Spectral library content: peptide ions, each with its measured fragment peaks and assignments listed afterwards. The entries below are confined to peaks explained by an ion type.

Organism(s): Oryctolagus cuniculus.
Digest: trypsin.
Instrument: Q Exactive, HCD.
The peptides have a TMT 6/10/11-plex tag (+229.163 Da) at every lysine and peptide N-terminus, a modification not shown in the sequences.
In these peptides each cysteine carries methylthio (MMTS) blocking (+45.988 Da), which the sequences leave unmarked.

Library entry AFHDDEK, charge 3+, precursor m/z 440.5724
110.072 (int. 100)(immonium H)  120.081 (int. 4)(immonium F)  230.170 (int. 24)(tag ion)  253.093 (int. 11)(internal HD)  273.212 (int. 6)(a1)  293.171 (int. 7)(b3 2+)
301.207 (int. 26)(b1)  350.684 (int. 5)(b4 2+)  376.275 (int. 13)(y1)  408.197 (int. 3)(b5 2+)  420.280 (int. 10)(a2)  436.718 (int. 2)(y5 2+)
448.275 (int. 30)(b2)  487.306 (int. 3)(y2-H2O)  505.318 (int. 8)(y2)  620.342 (int. 5)(y3)  735.368 (int. 3)(y4)  815.384 (int. 2)(b5)
Match probability: 99%